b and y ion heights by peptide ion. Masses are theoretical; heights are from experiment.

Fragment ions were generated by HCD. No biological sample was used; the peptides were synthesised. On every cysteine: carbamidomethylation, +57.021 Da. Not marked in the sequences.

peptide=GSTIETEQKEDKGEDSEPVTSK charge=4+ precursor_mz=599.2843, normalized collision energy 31
145.061: 17 = b2
147.113: 11 = y1
234.145: 17 = y2
246.108: 4 = b3
266.160: 32 = y5++
335.193: 25 = y3
434.261: 8 = y4
516.918: 3 = y14+++
531.314: 73 = y5
559.604: 3 = y15+++
588.791: 6 = y11++
589.283: 4 = b6
602.618: 2 = y16+++
636.301: 36 = y17+++
646.304: 11 = y12++
660.356: 5 = y6
679.315: 100 = y18+++
710.826: 8 = y13++
717.010: 78 = y19+++
747.388: 15 = y7
750.692: 29 = y20+++
774.873: 14 = y14++
838.902: 8 = y15++
862.415: 14 = y8
903.424: 9 = y16++
932.408: 2 = b17++
953.947: 26 = y17++
991.458: 4 = y9
1018.469: 21 = y18++
1030.469: 2 = b19++
1048.479: 12 = y10

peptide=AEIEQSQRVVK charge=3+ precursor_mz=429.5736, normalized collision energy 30
147.113: 45 = y1
201.087: 83 = b2
246.181: 22 = y2
314.171: 2 = b3
315.208: 2 = y5++
345.250: 2 = y3
358.724: 11 = y6++
422.754: 32 = y7++
487.275: 66 = y8++
501.351: 6 = y4
543.817: 100 = y9++
608.338: 18 = y10++
629.409: 11 = y5
716.441: 57 = y6
844.500: 56 = y7
973.543: 33 = y8

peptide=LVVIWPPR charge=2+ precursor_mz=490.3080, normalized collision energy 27
175.119: 7 = y1
213.160: 82 = b2
272.172: 5 = y2
278.156: 13 = y4++
312.228: 41 = b3
334.698: 3 = y5++
369.224: 53 = y3
384.232: 3 = y6++
425.312: 7 = b4
433.766: 1 = y7++
555.304: 89 = y4
611.392: 3 = b5
668.388: 58 = y5
767.456: 100 = y6
866.525: 7 = y7

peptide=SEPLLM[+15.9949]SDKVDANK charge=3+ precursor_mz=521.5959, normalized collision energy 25
131.081: 1 = y2++
147.113: 1 = y1
217.082: 21 = b2
261.156: 1 = y2
273.648: 1 = y5++
314.135: 1 = b3
332.193: 2 = y3
337.695: 1 = y6++
395.209: 1 = y7++
427.219: 1 = b4
438.725: 1 = y8++
447.220: 1 = y4
509.250: 1 = b9++
512.242: 2 = y9++
540.303: 1 = b5
546.288: 1 = y5
568.784: 9 = y10++
625.326: 6 = y11++
651.816: 1 = b12++
673.853: 100 = y12++
738.374: 1 = y13++
789.410: 1 = y7
876.442: 1 = y8
1023.478: 1 = y9
1136.562: 1 = y10
1249.646: 1 = y11

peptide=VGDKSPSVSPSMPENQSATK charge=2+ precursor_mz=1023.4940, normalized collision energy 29
147.113: 3 = y1
248.160: 11 = y2
272.124: 6 = b3
319.198: 9 = y3
400.219: 54 = b4
406.230: 15 = y4
487.251: 100 = b5
534.288: 5 = y5
584.304: 5 = b6
635.311: 4 = b13++
648.331: 13 = y6
671.336: 7 = b7
770.404: 40 = b8
780.372: 9 = y15++
823.888: 3 = y16++
857.436: 36 = b9
874.427: 75 = y8
887.936: 17 = y17++
945.449: 4 = y18++
973.960: 5 = y19++
1005.467: 14 = y9
1041.521: 3 = b11
1092.499: 6 = y10
1172.562: 29 = b12
1189.552: 71 = y11
1276.584: 73 = y12
1375.652: 10 = y13
1398.657: 4 = b14
1462.684: 7 = y14
1559.737: 82 = y15
1646.769: 20 = y16

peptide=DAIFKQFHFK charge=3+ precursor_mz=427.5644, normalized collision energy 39
147.113: 100 = y1
187.071: 24 = b2
294.181: 42 = y2
417.735: 16 = y6++
431.240: 33 = y3
491.269: 12 = y7++
578.309: 25 = y4
706.367: 29 = y5
834.462: 21 = y6

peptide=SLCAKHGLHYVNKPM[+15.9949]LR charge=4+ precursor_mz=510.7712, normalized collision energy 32
175.119: 8 = y1
201.123: 23 = b2
266.649: 12 = y4++
288.203: 2 = y2
330.697: 2 = y5++
349.176: 1 = b6++
361.154: 6 = b3
387.718: 5 = y6++
391.878: 22 = y9+++
432.191: 2 = b4
434.229: 2 = b8++
435.238: 3 = y3
437.252: 7 = y7++
448.580: 6 = y11+++
494.266: 21 = y12+++
502.758: 12 = b9++
518.784: 24 = y8++
532.291: 39 = y4
536.965: 8 = y13+++
560.644: 24 = y14+++
584.290: 7 = b10++
587.313: 20 = y9++
613.987: 100 = y15+++
633.824: 5 = b11++
643.856: 2 = y10++
651.682: 3 = y16+++
660.386: 6 = y5
672.366: 14 = y11++
690.846: 4 = b12++
740.896: 20 = y12++
754.366: 2 = b7
754.893: 2 = b13++
774.429: 16 = y6
804.943: 4 = y13++
840.462: 2 = y14++
867.451: 5 = b8
873.497: 8 = y7
1036.561: 3 = y8

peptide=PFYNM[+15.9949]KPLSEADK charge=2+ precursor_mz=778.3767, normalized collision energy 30
147.113: 23 = y1
245.128: 68 = b2
262.140: 20 = y2
333.177: 27 = y3
408.192: 13 = b3
462.219: 11 = y4
522.235: 14 = b4
549.251: 16 = y5
574.784: 13 = y10++
656.316: 49 = y11++
662.336: 8 = y6
669.270: 9 = b5
705.324: 20 = b12++
759.388: 100 = y7
797.365: 17 = b6
887.483: 31 = y8
1148.562: 28 = y10
1223.577: 10 = b10
1311.625: 26 = y11

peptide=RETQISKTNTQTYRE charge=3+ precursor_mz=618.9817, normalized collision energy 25
148.060: 7 = y1
258.132: 10 = b4++
286.151: 40 = b2
304.162: 15 = y2
314.674: 8 = b5++
358.190: 19 = b6++
387.199: 8 = b3
399.193: 10 = y6++
422.238: 10 = b7++
456.215: 7 = y7++
467.225: 27 = y3
472.762: 100 = b8++
506.738: 40 = y8++
515.257: 61 = b4
529.783: 77 = b9++
568.273: 79 = y4
570.786: 44 = y9++
580.307: 27 = b10++
614.302: 41 = y10++
628.341: 95 = b5
644.336: 23 = b11++
670.844: 9 = y11++
694.860: 9 = b12++
696.331: 59 = y5
715.373: 82 = b6
776.392: 5 = b13++
797.379: 62 = y6
843.468: 45 = b7
849.918: 5 = y14++
911.422: 62 = y7
1012.469: 70 = y8
1140.564: 7 = y9
1227.596: 9 = y10

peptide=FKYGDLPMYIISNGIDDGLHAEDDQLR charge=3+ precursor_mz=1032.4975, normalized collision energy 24
175.119: 31 = y1
276.171: 80 = b2
416.262: 21 = y3
439.234: 25 = b3
492.231: 24 = y8++
531.289: 13 = y4
577.283: 42 = y10++
611.282: 30 = b5
634.797: 24 = y11++
646.315: 13 = y5
724.366: 63 = b6
777.363: 24 = y14++
846.395: 23 = y7
877.901: 14 = y16++
1186.563: 100 = y21++
1243.105: 35 = y22++
1329.129: 22 = y24++
1410.661: 46 = y25++

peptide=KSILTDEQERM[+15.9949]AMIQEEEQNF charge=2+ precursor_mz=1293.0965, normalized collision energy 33
166.086: 40 = y1
280.129: 55 = y2
329.218: 85 = b3
408.188: 54 = y3
442.302: 100 = b4
543.350: 35 = b5
658.377: 100 = b6
709.851: 41 = b12++
775.371: 60 = b13++
831.913: 45 = b14++
895.942: 62 = b15++
960.464: 40 = b16++
1089.506: 94 = b18++
1153.536: 67 = b19++

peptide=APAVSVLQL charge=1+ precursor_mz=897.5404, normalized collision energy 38
132.102: 1 = y1
169.097: 100 = b2
240.134: 90 = b3
260.160: 6 = y2
339.203: 34 = b4
373.245: 2 = y3
426.235: 18 = b5
525.303: 8 = b6
638.387: 2 = b7
766.446: 1 = b8